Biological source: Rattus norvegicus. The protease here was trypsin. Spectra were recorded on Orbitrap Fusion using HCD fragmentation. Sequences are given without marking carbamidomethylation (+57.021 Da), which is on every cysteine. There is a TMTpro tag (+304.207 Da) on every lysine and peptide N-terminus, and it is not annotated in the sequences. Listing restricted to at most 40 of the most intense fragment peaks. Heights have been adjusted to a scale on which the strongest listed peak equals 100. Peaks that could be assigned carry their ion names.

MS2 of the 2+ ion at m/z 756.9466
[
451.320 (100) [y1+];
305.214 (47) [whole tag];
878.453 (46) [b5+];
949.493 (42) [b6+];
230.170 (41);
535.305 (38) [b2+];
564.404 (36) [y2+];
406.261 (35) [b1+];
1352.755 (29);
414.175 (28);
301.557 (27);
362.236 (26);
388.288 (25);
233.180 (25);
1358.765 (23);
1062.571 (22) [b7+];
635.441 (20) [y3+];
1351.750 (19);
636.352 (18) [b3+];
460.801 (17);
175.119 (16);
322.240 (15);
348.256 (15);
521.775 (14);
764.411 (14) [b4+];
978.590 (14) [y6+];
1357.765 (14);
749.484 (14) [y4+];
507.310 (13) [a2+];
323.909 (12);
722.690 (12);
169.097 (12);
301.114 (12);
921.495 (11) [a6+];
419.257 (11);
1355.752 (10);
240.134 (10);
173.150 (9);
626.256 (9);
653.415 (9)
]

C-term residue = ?
It is lysine (K).

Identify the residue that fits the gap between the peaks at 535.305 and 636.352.
Gap of 101.047 observed, consistent with residue mass 101.048 for threonine (T).

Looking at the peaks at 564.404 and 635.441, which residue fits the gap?
That is a gap of 71.037, so it matches alanine (A) (residue mass 71.037).

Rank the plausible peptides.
{"TETQNALK": "confident"}

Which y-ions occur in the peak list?
y1, y2, y3, y4 and y6.

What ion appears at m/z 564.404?
m/z: 564.404 | Ion: y2+ | Description: the last 2 residues (LK), charge 1+

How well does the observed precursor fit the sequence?
From the calculated m/z, 756.9475, an error of -1.2 ppm follows.